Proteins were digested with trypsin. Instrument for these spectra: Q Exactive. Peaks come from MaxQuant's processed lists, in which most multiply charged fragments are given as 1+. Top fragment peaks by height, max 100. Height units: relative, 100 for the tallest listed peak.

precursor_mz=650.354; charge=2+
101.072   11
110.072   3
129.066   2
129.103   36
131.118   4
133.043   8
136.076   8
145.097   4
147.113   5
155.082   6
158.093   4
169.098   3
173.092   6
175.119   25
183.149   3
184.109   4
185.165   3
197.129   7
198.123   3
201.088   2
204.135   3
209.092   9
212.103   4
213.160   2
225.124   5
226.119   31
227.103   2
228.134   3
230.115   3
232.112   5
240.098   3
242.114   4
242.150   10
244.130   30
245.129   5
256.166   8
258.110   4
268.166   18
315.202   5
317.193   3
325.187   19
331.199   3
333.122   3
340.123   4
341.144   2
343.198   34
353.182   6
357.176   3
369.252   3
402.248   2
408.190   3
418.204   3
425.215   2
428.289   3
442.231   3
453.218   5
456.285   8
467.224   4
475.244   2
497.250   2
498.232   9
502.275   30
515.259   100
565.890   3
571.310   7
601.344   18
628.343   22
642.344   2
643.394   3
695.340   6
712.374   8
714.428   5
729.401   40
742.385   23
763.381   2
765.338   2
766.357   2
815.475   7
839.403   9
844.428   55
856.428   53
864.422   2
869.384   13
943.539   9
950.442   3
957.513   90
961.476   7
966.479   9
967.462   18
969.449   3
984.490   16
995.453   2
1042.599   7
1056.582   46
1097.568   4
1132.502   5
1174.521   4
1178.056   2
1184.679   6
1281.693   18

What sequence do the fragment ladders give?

Since the precursor at m/z 650.354 has charge 2+, its neutral mass is 1298.693 Da.

Here is the y series, read from the C-terminus and starting from water plus a proton (19.018):
y1 175.119: +156.101 = R
y3 317.193: +142.074 = a gap consistent with A + A
y5 502.275: +185.082 = possibly A + N, or G + Q (order not shown)
y6 601.344: +99.069 = V
y7 729.401: +128.057 = Q
y8 844.428: +115.027 = D
y9 957.513: +113.085 = L/I
y10 1056.582: +99.069 = V
y11 1184.679: +128.097 = K
From the last y ion up to MH+: 115.02 = D

b ions: N-terminus first, starting mass one proton (1.007):
b2 244.130: +243.123 = possibly D + K, or R + S (order not shown)
b3 343.198: +99.068 = V
b4 456.285: +113.087 = L/I
b5 571.310: +115.025 = D

Result: DKVLDQV<gap 185.082><gap 142.074>R, incomplete where a mass is shown. Each L may be isoleucine.

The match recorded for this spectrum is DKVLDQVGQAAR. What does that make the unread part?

GQ weighs 185.080, for the gap of 185.082.
AA weighs 142.074, for the gap of 142.074.
Total: 1298.694 Da calculated, 1298.693 Da from the precursor.

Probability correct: 0.99
Annotated peaks: 101.072 [imm. Q], 158.093 [y1-NH3+], 175.119 [y1+], 185.165 [internal VL-CO], 213.160 [internal VL], 226.119 [b2-H2O+], 227.103 [b2-NH3+], 228.134 [internal QV], 244.130 [b2+], 315.202 [a3+], 317.193 [y3+], 325.187 [b3-H2O+], 343.198 [b3+], 357.176 [internal LDQ], 428.289 [a4+], 456.285 [b4+], 502.275 [y5+], 571.310 [b5+], 601.344 [y6+], 712.374 [y7-NH3+], 729.401 [y7+], 844.428 [y8+], 957.513 [y9+], 1056.582 [y10+], 1184.679 [y11+]